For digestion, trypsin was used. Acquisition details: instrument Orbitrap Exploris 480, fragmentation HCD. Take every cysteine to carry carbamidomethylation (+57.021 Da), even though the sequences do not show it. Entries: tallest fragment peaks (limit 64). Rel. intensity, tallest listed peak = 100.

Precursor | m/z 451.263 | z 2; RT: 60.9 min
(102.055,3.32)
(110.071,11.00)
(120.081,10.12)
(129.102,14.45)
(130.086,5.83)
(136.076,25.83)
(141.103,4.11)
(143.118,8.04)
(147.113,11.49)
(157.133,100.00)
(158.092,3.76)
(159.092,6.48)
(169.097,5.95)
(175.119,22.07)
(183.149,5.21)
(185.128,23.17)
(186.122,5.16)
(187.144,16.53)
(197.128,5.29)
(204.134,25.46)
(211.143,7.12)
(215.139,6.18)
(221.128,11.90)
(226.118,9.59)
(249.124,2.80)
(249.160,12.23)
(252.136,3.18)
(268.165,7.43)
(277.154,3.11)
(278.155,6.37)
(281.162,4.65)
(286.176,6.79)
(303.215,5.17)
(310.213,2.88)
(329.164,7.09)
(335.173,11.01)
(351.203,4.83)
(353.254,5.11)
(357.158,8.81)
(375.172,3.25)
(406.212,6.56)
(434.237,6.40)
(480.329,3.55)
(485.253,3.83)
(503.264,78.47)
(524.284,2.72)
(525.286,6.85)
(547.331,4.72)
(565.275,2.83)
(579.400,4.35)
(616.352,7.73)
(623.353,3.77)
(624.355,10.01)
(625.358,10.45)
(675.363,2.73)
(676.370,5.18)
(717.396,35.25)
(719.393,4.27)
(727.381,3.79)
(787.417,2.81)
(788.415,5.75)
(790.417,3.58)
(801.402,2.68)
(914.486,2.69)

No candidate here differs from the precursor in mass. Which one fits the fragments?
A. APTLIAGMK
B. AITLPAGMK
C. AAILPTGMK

B.

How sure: very high
Peak annotations: a2 (157.13); y5 (503.26); y7 (717.40); b2 (185.13); int(IT-CO) (187.14); y1-H2O (129.10); y1 (147.11); y3 (335.17); int(PAG) (226.12); int(PAGM) (357.16); y6 (616.35); b3-H2O (268.17); int(LP) (211.14); b3 (286.18); y4 (406.21); y2 (278.16); int(IT) (215.14); int(PA) (169.10); y1-NH3 (130.09); int(IT-H2O) (197.13); int(LP-CO) (183.15); int(PA-CO) (141.10); y5(2+) (252.14)